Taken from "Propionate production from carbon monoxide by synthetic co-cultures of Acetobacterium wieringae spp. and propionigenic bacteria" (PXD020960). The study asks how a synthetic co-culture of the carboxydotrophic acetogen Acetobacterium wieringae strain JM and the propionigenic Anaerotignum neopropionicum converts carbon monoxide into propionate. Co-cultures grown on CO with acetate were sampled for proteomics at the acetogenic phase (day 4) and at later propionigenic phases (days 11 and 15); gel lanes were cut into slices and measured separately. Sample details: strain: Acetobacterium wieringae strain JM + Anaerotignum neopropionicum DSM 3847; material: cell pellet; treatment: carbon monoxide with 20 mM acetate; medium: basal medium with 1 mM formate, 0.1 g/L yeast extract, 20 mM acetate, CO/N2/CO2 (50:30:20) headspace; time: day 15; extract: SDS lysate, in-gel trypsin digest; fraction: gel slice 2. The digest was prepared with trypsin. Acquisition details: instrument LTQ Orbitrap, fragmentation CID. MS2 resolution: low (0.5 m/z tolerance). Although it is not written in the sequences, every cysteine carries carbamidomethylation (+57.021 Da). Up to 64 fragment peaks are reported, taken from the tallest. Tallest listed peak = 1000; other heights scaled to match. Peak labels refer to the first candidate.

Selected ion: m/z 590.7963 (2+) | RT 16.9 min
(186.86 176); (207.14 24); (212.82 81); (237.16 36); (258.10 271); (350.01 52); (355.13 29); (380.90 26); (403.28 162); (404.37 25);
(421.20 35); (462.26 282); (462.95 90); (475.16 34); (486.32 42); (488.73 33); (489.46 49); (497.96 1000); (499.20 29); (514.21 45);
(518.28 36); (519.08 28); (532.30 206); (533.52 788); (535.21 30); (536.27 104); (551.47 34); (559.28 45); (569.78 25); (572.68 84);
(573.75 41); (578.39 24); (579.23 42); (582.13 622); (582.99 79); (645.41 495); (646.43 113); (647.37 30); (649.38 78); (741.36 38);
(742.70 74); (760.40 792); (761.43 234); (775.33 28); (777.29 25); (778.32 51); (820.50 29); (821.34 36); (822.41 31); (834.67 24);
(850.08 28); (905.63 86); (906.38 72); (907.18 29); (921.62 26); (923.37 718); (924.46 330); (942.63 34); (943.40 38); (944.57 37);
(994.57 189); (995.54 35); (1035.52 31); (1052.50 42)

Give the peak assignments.
y4 (403.28) | y5 +E (532.30) | y6 +I (645.41) | y7 +D (760.40) | y8 +Y (923.37) | y8^2 (462.26) | y9 +A (994.57) | y9^2 (497.96) | y10^2 +A (533.52) | b3 +DAA (258.10) | b4 +Y (421.20) | b5 +D (536.27) | b6 +I (649.38) | b7 +E (778.32) | y5-H2O (514.21) | b5-H2O (518.28) | precursor-H2O^2 (582.13) | y4 13C (404.37) | y6 13C (646.43) | y7 13C (761.43) | y8 13C (924.46) | y9 13C (995.54)

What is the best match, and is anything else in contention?
DAAYDIEGAKK, almost certain, 99%